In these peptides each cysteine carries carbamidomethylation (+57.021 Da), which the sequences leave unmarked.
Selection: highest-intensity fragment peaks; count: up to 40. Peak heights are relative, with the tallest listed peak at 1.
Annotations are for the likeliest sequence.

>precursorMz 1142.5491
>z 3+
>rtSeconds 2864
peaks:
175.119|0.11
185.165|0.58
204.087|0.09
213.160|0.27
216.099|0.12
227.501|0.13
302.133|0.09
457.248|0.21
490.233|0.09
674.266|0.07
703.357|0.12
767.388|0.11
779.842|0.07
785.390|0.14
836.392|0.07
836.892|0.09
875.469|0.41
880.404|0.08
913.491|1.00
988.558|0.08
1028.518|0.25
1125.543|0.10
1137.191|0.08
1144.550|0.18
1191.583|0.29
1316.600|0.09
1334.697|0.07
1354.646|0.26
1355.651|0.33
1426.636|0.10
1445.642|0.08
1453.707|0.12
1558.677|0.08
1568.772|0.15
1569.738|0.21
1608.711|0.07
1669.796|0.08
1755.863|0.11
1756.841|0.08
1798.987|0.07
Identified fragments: 913.49 [y8], 185.17 [a2], 1355.65 [y11 M+1], 1191.58 [y10], 213.16 [b2], 1354.65 [y11], 1028.52 [y9], 457.25 [y8++], 1453.71 [y12], 216.10 [int TN], 703.36 [y6], 1426.64 [b13-NH3], 1316.60 [y23-H2O++], 490.23 [y4], 836.89 [b15++ M+1], 302.13 [int SVD], 1558.68 [b14], 779.84 [b14++], 836.39 [b15++]
Peptide call: VITNFNSAHDTDQN[Deamidated]LSVDVYYDPLGRPMDK
Confidence in the match: 30%
Other possibilities: VITN[Deamidated]FNSAHDTDQNLSVDVYYDPLGRPMDK [25%]; VITNFN[Deamidated]SAHDTDQNLSVDVYYDPLGRPMDK [25%]
Measured neutral mass: 3424.625 Da

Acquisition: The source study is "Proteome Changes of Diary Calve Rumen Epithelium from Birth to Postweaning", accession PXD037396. The biological source of the sample is Bos taurus. Recorded for this sample: strain: Holstein; material: rumen epithelium. Enzymatic digestion was performed using trypsin. Instrument = Q Exactive HF; fragmentation = HCD.